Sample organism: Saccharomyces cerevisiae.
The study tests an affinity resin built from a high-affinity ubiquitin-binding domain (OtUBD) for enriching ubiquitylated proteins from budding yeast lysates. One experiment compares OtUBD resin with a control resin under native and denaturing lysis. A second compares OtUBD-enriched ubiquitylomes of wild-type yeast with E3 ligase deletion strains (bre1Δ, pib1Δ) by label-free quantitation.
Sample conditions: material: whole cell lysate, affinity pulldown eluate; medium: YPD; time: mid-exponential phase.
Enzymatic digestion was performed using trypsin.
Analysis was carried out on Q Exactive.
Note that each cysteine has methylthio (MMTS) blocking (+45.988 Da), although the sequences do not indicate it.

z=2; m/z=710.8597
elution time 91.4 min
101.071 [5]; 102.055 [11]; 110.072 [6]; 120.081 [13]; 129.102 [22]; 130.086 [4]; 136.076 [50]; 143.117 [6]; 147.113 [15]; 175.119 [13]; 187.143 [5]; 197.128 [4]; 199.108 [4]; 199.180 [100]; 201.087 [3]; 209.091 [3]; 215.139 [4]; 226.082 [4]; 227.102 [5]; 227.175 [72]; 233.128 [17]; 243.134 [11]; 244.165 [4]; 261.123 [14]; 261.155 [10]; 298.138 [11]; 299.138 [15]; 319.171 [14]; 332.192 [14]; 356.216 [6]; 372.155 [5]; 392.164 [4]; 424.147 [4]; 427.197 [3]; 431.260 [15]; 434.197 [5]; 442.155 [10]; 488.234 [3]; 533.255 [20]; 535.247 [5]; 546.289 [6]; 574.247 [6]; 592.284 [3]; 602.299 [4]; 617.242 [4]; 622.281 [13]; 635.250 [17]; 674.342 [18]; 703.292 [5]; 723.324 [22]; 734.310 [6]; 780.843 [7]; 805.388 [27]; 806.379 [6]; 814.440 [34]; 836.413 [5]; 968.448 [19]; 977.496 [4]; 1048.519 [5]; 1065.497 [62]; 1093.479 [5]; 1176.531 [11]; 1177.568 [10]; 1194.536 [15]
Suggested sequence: ILEPYMQDVANK, firm, 99%
Molecular formula: C63H101N15O20S
Calculated mass: 1419.7068 Da
Explained intensity: 68%
Cleavages seen: 10 of 11
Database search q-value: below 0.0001
Peaks accounted for:
147.11 → y1
261.16 → y2
332.19 → y3
431.26 → y4
546.29 → y5
674.34 → y6
805.39 → y7
968.45 → y8
1065.50 → y9
533.26 → y9²⁺
1194.54 → y10
227.18 → b2
356.22 → b3
129.10 → y1-H2O
130.09 → y1-NH3
1176.53 → y10-H2O
199.18 → a2
199.11 → int EP-CO
209.09 → int EP-H2O
215.14 → int LE-CO
227.10 → int EP
233.13 → int PY-CO
243.13 → int LE
261.12 → int PY
392.16 → int PYM
635.25 → int PYMQD
101.07 → immonium Q
102.06 → immonium E
136.08 → immonium Y